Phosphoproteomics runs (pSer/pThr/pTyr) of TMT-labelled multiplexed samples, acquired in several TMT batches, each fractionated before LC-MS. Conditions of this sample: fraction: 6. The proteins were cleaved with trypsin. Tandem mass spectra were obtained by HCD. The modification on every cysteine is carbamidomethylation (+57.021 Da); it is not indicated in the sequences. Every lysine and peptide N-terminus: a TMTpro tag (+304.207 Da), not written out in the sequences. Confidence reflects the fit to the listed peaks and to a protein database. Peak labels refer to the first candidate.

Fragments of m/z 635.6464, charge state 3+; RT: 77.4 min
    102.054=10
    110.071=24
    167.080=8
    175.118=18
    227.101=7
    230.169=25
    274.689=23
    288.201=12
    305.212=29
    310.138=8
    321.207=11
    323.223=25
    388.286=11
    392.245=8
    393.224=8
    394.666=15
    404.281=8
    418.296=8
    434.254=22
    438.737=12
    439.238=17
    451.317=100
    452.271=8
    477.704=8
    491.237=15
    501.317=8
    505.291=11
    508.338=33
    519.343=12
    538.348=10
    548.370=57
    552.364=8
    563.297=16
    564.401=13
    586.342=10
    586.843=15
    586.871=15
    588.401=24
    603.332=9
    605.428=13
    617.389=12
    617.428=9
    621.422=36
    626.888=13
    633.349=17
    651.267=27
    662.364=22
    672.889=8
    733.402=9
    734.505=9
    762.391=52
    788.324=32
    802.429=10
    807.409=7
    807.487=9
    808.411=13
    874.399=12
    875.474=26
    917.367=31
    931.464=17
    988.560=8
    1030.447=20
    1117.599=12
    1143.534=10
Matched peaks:
- Imm-E, 102.054
- Imm-H, 110.071
- y_1, 175.118
- cleaved tag, 305.212
- y_6^2, 394.666
- b_1, 434.254
- y_4, 491.237
- b_2, 505.291
- b_3, 633.349
- y_5, 651.267
- b_4, 762.391
- y_6, 788.324
- b_5, 875.474
- y_7, 917.367
- b_6, 988.560
- y_8, 1030.447
- b_7, 1117.599
- y_9, 1143.534
What it could be:
- EAQELLEHCGVCR (confidence 99%)
Elemental formula: C72[13C]7H130N22[15N]2O26S2
Calculated monoisotopic mass: 1903.9205 Da
Bond coverage: 10 of 12
Observed mass: 1903.917 Da
Residues the ladder does not order: G10-C12